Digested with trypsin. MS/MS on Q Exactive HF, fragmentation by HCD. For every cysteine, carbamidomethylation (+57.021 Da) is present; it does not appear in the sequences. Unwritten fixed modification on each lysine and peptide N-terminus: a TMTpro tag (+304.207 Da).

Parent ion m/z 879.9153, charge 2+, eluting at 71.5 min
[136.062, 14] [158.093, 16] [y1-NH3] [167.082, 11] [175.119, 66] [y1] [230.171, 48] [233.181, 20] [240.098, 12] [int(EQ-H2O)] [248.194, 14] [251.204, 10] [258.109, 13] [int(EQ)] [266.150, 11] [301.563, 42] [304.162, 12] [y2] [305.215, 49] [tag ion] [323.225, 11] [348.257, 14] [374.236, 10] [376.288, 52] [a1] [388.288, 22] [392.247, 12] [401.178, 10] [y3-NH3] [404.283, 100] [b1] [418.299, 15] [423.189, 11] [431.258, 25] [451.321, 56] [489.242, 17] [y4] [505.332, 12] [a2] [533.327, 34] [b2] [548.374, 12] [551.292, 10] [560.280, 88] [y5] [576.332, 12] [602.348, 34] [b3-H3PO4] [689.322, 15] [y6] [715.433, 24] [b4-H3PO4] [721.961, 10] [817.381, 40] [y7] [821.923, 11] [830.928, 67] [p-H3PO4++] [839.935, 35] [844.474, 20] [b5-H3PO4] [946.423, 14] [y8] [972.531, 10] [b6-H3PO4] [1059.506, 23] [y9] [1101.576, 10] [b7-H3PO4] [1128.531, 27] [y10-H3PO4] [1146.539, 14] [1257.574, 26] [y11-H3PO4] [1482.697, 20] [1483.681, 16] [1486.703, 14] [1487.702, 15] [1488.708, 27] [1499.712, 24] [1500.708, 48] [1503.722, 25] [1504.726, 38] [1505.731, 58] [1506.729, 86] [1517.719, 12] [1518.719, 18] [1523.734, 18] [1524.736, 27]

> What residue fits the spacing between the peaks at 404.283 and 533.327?
The separation is 129.044, consistent with glutamate (E) at residue mass 129.043.

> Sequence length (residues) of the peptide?
12 residues long.

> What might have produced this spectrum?
  VES(+79.97)LEQEAANER (0.99)

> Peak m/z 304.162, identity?
Peak at m/z 304.162, assigned y2: the last 2 residues (ER), charge 1+.

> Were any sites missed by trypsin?
No missed sites.

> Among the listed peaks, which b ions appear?
b1 and b2.